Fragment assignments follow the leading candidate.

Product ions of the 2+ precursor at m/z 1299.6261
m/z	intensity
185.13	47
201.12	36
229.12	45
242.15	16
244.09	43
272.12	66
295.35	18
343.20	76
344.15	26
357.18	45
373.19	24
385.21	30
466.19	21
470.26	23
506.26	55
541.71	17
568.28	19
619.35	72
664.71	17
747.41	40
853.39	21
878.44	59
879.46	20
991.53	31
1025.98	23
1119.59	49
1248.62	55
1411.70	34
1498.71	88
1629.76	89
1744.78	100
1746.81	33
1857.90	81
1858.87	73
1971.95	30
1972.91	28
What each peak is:
| m/z | ion |
|---|---|
| 185.13 | y1 +R[Label:13C(6)15N(4)] |
| 343.20 | y3 +SA |
| 506.26 | y4 +Y |
| 619.35 | y5 +L |
| 747.41 | y6 +Q |
| 878.44 | y7 +M |
| 991.53 | y8 +L |
| 1119.59 | y9 +Q |
| 1248.62 | y10 +E |
| 1411.70 | y11 +Y |
| 1498.71 | y12 +S |
| 1629.76 | y13 +M |
| 1744.78 | y14 +D |
| 1857.90 | y15 +L |
| 272.12 | b3 +GVD |
| 385.21 | b4 +L |
| 201.12 | internal-DL-28 |
| 229.12 | internal-DL |
| 242.15 | internal-QL |
| 244.09 | internal-DQ |
| 344.15 | internal-DLD |
| 357.18 | internal-LDQ |
| 470.26 | internal-LDQL |
Rank 1: GVDLDQLLDMSYEQLMQLYSAR[Label:13C(6)15N(4)]
Reliability: very high, 99%
Precursor error: -0.2 ppm; Intensity explained: 78%; Cleavages seen: 16 of 21; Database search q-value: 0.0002; Protein match: Small ribosomal subunit protein uS19 (RPS15, P62841); Protein positions: 19-40; Measured neutral mass: 2597.238 Da

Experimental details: The sample under study is from Homo sapiens. Conditions of this sample: strain: HEK293; material: cells; extract: streptavidin pulldown; silac mix: light naive cells vs heavy SBP-tagged eIF4A1-expressing cells. The digest was prepared with trypsin. Instrument: Q Exactive.